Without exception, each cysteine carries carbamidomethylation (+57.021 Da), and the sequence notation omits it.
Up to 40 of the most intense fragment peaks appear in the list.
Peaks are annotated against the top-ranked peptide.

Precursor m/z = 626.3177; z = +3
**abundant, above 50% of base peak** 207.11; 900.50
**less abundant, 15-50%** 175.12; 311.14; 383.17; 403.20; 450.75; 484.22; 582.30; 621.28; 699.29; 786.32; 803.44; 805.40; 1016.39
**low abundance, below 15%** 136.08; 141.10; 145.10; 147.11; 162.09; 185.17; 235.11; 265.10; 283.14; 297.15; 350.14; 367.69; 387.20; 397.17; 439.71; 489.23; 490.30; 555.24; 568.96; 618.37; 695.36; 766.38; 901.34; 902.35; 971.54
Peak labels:
m/z 175.12: y1
m/z 490.30: y4
m/z 618.37: y5
m/z 803.44: y7
m/z 900.50: y8
m/z 450.75: y8^2+
m/z 971.54: y9
m/z 397.17: b7^2+
m/z 489.23: b9^2+
m/z 283.14: internal PGQ
m/z 484.22: internal DPRD
m/z 621.28: internal PRDN[Deamidated]H
Best hit: GDPRDN[Deamidated]HLAPGQQTTLR (prob. 80%)

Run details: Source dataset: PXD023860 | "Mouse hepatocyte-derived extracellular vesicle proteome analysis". Sample source (organism): Mus musculus. EVs from 48 h serum-free AML12 conditioned medium by sequential centrifugation and double 100,000 g ultracentrifugation; Rapigest lysis, reduction, alkylation, trypsin digestion; nanoLC-MS/MS on Q Exactive, positive mode, top-10 DDA, m/z 400-1600. The sample: strain: AML12; material: extracellular vesicles from hepatocyte conditioned medium; genotype: wild type; medium: serum-free medium; time: 48 h conditioning; extract: ultracentrifugation EV pellet. The protease here was trypsin. The data come from Q Exactive.